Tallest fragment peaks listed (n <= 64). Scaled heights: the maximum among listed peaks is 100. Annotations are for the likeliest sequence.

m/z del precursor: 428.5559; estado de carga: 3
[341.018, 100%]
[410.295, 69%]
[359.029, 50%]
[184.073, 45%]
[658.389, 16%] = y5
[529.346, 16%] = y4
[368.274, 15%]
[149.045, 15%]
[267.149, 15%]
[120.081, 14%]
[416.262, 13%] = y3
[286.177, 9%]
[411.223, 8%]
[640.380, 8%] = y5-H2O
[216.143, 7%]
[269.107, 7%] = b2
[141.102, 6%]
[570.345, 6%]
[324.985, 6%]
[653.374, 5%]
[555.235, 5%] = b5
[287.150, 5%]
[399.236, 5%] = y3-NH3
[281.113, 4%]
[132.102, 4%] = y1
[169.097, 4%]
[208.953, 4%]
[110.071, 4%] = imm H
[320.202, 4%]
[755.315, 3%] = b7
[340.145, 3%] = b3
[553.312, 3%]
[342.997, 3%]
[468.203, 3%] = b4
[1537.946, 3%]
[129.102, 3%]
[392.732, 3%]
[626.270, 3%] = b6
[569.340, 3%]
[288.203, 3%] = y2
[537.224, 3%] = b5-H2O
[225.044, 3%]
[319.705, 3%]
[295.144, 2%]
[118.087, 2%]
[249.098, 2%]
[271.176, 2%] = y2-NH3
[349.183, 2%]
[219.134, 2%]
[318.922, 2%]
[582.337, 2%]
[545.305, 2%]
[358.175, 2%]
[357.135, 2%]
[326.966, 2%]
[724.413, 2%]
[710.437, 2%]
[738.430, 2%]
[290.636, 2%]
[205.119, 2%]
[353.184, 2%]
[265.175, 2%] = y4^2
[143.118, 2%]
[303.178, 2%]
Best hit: MHAQSAELQRL
Reliability: 99%
Calculated mass: 1282.6452 Da
Error: +0.5 ppm
Cleavages seen: 9 of 10
Order not fixed by the main ion series: M1-H2

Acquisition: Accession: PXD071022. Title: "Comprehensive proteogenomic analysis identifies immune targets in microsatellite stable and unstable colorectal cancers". This one is from Homo sapiens. Data were acquired on peptides that had not been treated with a protease. Acquisition instrument: Orbitrap Ascend.